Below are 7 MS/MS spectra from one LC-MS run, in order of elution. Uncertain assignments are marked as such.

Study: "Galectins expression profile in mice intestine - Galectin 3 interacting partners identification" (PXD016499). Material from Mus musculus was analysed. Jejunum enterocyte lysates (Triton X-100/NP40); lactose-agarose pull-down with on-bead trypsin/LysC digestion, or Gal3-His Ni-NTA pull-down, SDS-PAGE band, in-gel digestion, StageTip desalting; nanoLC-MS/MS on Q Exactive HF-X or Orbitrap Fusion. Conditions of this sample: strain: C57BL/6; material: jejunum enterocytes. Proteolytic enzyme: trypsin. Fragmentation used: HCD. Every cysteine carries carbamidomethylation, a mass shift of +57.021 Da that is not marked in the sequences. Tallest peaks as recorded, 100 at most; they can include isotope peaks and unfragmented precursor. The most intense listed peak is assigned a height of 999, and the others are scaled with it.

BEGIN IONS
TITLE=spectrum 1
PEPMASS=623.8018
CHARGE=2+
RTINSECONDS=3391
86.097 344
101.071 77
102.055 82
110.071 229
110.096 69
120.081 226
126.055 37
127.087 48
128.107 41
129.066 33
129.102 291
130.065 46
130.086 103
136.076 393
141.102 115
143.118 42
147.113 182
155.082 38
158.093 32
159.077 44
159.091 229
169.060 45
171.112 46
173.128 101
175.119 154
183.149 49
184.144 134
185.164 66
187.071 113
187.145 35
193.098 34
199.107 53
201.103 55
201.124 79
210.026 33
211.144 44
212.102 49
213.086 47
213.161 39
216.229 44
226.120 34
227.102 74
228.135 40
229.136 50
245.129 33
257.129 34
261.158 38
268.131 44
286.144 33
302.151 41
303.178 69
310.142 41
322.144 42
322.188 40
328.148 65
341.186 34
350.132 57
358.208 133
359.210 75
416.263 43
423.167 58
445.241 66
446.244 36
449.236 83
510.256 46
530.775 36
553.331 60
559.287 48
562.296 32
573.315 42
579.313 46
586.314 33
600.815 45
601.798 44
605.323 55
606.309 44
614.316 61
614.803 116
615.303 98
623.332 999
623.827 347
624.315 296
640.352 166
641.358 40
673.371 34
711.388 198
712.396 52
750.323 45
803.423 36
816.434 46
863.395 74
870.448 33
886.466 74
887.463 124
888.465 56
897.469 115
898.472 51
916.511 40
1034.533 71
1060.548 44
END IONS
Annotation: 175.12 -> y1; 303.18 -> y3; 416.26 -> y4; 553.33 -> y5; 640.35 -> y6; 711.39 -> y7; 897.47 -> y8; 449.24 -> y8^2; 1060.55 -> y9; 530.78 -> y9^2; 559.29 -> y10^2; 187.07 -> b2; 350.13 -> b3; 158.09 -> y1-NH3; 169.06 -> b2-H2O; 102.06 -> a1; 159.08 -> a2; 322.14 -> a3; 614.80 -> p-H2O^2; 322.19 -> HLA internal; 86.10 -> imm. L/I; 110.07 -> imm. H; 136.08 -> imm. Y; 159.09 -> imm. W; 615.30 -> p-H2O^2 isotope; 641.36 -> y6 isotope; 712.40 -> y7 isotope; 898.47 -> y8 isotope
Peptide: (ac)-SGYWASHLAGR 85%
Molecular formula: C56H79N17O16; Explained intensity: 34%

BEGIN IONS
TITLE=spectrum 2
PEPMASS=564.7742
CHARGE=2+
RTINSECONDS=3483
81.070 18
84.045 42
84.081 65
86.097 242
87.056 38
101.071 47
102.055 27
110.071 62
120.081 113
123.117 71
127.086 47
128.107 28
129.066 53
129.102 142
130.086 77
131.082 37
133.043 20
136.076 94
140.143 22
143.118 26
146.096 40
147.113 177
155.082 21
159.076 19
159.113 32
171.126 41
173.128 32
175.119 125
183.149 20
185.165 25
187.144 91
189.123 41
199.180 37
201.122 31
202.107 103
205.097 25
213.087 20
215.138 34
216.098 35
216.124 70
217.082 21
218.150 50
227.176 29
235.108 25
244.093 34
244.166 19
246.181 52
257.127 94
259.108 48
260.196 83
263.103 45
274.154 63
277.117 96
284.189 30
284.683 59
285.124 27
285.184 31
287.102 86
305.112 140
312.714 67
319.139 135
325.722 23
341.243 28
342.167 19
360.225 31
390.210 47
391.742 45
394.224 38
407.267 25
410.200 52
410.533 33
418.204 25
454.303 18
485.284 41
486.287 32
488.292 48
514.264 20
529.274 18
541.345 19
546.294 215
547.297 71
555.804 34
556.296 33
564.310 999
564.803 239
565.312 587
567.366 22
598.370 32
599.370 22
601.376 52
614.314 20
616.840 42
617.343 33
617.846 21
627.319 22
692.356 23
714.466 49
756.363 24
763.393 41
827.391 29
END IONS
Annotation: 147.11 -> y1; 218.15 -> y2; 627.32 -> y5; 756.36 -> y6; 827.39 -> y7; 155.08 -> b1; 129.10 -> y1-H2O; 130.09 -> y1-NH3; 201.12 -> y2-NH3; 285.12 -> b2-NH3; 127.09 -> a1; 274.15 -> a2; 84.05 -> imm. E-H2O; 84.08 -> imm. K-NH3; 101.07 -> imm. Q; 102.06 -> imm. E; 120.08 -> imm. F; 136.08 -> imm. Y
Peptide: (+26)-QFAEM(ox)YVAK 65%

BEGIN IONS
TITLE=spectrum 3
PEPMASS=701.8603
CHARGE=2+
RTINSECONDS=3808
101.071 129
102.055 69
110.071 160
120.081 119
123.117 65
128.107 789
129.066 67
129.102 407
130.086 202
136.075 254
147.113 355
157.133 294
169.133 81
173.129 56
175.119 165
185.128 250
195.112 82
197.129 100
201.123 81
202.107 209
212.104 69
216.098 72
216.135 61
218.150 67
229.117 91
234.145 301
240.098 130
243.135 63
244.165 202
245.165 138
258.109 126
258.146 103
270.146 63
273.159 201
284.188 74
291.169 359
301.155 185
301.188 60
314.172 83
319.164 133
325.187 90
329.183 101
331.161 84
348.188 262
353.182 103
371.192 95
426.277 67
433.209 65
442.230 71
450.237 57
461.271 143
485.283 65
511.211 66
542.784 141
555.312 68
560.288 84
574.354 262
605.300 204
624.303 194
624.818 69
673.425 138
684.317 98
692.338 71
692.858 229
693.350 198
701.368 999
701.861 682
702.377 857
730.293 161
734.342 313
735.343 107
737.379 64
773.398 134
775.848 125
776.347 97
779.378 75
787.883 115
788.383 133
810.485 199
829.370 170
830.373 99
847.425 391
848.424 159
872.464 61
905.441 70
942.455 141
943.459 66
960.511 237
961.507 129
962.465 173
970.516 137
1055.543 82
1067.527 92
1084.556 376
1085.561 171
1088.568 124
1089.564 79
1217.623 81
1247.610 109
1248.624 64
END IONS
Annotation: 147.11 -> y1; 234.15 -> y2; 348.19 -> y3; 461.27 -> y4; 574.35 -> y5; 673.43 -> y6; 810.49 -> y7; 970.52 -> y8; 1084.56 -> y9; 542.78 -> y9^2; 1247.61 -> y10; 624.30 -> y10^2; 319.16 -> b2; 433.21 -> b3; 730.29 -> b5; 829.37 -> b6; 942.46 -> b7; 1055.54 -> b8; 129.10 -> y1-H2O; 130.09 -> y1-NH3; 216.14 -> y2-H2O; 331.16 -> y3-NH3; 1067.53 -> y9-NH3; 301.16 -> b2-H2O; 128.11 -> a1; 291.17 -> a2; 692.86 -> p-H2O^2; 693.35 -> p-NH3^2; 701.86 -> p^2; 511.21 -> NCHV internal; 110.07 -> imm. H; 136.08 -> imm. Y; 830.37 -> b6 isotope; 943.46 -> b7 isotope; 1085.56 -> y9 isotope; 1248.62 -> y10 isotope
Peptide: (ac)-IYNCHVLLNSK 85%
Molecular formula: C62H99N17O18S; Explained intensity: 45%

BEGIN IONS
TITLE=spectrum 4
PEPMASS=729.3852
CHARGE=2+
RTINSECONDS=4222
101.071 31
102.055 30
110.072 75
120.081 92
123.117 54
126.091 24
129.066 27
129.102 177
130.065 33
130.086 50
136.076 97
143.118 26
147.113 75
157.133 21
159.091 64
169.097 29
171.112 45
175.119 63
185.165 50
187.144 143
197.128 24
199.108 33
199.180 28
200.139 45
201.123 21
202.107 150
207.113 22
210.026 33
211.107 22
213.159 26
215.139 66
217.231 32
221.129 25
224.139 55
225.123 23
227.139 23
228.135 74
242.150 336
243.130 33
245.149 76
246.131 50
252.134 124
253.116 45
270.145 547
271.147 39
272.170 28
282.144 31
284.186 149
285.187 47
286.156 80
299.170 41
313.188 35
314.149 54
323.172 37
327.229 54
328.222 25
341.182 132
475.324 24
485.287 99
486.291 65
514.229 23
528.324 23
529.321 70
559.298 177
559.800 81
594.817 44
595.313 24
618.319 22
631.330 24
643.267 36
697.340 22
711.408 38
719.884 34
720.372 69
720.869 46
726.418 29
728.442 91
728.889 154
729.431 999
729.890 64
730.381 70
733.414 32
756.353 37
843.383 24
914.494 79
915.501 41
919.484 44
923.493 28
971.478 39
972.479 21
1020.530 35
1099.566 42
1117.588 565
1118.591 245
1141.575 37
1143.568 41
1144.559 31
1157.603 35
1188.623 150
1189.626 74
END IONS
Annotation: 147.11 -> y1; 475.32 -> y4; 733.41 -> y6; 919.48 -> y7; 1020.53 -> y8; 1117.59 -> y9; 559.30 -> y9^2; 1188.62 -> y10; 594.82 -> y10^2; 270.15 -> b2; 341.18 -> b3; 129.10 -> y1-H2O; 130.09 -> y1-NH3; 252.13 -> b2-H2O; 253.12 -> b2-NH3; 323.17 -> b3-H2O; 129.07 -> a1; 242.15 -> a2; 313.19 -> a3; 720.37 -> p-H2O^2; 169.10 -> AP internal; 171.11 -> PT-CO internal; 199.11 -> PT internal; 201.12 -> LS internal; 514.23 -> PTWE internal; 756.35 -> PTWEEL internal; 102.06 -> imm. E; 159.09 -> imm. W; 271.15 -> b2 isotope; 559.80 -> y9^2 isotope; 720.87 -> p-H2O^2 isotope; 1118.59 -> y9 isotope; 1189.63 -> y10 isotope
Peptide: (ac)-NLAPTWEELSKK 40%

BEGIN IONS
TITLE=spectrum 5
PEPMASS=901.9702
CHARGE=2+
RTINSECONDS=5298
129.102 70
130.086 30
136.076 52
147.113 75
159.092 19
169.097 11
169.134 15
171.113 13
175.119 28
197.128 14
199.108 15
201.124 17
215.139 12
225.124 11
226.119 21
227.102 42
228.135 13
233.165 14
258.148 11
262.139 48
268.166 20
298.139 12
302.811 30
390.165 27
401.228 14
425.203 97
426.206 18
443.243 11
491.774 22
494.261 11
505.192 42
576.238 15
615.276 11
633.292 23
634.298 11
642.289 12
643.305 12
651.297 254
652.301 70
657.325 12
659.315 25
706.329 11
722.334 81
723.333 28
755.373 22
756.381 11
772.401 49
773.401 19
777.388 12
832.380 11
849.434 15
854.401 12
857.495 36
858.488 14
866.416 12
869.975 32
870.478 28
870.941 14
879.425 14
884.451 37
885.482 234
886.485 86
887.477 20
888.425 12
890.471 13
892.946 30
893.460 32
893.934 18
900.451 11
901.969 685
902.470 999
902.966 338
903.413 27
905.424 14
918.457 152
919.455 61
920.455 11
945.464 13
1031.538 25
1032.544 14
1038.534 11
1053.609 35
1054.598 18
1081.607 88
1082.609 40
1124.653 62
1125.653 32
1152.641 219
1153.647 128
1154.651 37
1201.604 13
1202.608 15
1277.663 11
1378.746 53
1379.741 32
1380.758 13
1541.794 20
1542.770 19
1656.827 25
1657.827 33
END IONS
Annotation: 147.11 -> y1; 262.14 -> y2; 425.20 -> y3; 651.30 -> y5; 722.33 -> y6; 918.46 -> y8; 1031.54 -> y9; 401.23 -> b3; 659.32 -> b5; 772.40 -> b6; 885.48 -> b7; 443.24 -> b7^2; 491.77 -> b8^2; 1081.61 -> b9; 1152.64 -> b10; 1378.75 -> b12; 1541.79 -> b13; 1656.83 -> b14; 129.10 -> y1-H2O; 130.09 -> y1-NH3; 633.29 -> y5-H2O; 642.29 -> b5-NH3; 755.37 -> b6-NH3; 1053.61 -> a9; 1124.65 -> a10; 893.46 -> p-NH3^2; 901.97 -> p^2; 169.10 -> AP internal; 169.13 -> PV-CO internal; 171.11 -> VA internal; 197.13 -> PV internal; 199.11 -> PE-CO internal; 227.10 -> PE internal; 268.17 -> PVA internal; 298.14 -> APE internal; 390.17 -> PEY internal; 494.26 -> PVAPE internal; 505.19 -> PEYD internal; 657.33 -> PVAPEY internal; 136.08 -> imm. Y; 426.21 -> y3 isotope; 634.30 -> y5-H2O isotope; 652.30 -> y5 isotope; 723.33 -> y6 isotope; 756.38 -> b6-NH3 isotope; 773.40 -> b6 isotope; 886.49 -> b7 isotope; 902.47 -> p^2 isotope; 902.97 -> p^2 2nd isotope; 919.46 -> y8 isotope; 920.46 -> y8 2nd isotope; 1032.54 -> y9 isotope; 1082.61 -> b9 isotope; 1125.65 -> a10 isotope; 1153.65 -> b10 isotope; 1154.65 -> b10 2nd isotope; 1379.74 -> b12 isotope; 1657.83 -> b14 isotope
Peptide: (+26)-FAREEIIPVAPEYDK 70%

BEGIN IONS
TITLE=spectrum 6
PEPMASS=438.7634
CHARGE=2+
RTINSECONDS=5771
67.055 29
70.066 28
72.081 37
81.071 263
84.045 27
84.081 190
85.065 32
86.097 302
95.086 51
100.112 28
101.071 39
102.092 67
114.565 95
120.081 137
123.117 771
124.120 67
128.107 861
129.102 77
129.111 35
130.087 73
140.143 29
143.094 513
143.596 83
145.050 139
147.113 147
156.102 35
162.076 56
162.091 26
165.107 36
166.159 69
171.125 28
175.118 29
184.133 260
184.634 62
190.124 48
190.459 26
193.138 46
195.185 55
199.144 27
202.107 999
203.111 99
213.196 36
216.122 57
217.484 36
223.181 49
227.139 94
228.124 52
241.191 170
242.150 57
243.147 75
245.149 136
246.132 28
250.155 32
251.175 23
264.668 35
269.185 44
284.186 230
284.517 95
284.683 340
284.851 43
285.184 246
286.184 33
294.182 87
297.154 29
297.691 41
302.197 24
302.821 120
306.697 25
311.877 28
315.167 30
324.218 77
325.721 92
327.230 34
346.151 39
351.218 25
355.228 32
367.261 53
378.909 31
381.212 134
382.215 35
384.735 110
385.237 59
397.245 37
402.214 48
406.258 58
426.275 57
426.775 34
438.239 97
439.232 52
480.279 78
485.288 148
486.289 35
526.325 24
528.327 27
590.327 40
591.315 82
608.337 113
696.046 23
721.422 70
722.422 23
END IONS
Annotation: 147.11 -> y1; 294.18 -> y2; 381.21 -> y3; 480.28 -> y4; 608.34 -> y5; 721.42 -> y6; 156.10 -> b1; 269.19 -> b2; 397.25 -> b3; 129.10 -> y1-H2O; 130.09 -> y1-NH3; 590.33 -> y5-H2O; 591.32 -> y5-NH3; 251.18 -> b2-H2O; 128.11 -> a1; 241.19 -> a2; 297.15 -> QVS-H2O internal; 315.17 -> QVS internal; 72.08 -> imm. V; 84.05 -> imm. Q-NH3; 84.08 -> imm. K-NH3; 86.10 -> imm. L/I; 101.07 -> imm. Q; 120.08 -> imm. F; 129.11 -> a1 isotope; 382.22 -> y3 isotope; 722.42 -> y6 isotope
Peptide: (ac)-ILQVSFK 70%

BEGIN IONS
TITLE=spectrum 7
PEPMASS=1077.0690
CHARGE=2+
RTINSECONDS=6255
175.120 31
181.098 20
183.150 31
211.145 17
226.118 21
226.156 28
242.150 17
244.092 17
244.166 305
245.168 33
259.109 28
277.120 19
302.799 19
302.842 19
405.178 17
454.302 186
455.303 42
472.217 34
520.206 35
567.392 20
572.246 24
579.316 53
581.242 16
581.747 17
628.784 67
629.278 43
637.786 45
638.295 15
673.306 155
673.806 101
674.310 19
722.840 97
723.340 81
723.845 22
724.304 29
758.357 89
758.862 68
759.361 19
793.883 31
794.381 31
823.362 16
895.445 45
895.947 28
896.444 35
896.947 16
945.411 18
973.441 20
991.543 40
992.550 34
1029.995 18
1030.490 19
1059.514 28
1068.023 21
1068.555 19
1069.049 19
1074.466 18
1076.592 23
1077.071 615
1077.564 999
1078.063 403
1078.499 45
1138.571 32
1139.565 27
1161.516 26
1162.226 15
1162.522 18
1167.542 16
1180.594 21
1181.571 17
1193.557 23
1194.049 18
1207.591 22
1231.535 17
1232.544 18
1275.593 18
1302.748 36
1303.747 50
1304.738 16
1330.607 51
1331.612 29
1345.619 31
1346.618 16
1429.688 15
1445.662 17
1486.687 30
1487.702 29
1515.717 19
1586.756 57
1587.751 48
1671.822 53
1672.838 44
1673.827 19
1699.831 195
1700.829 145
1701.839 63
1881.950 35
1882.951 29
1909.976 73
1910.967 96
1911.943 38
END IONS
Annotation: -
Peptide: no peptide assigned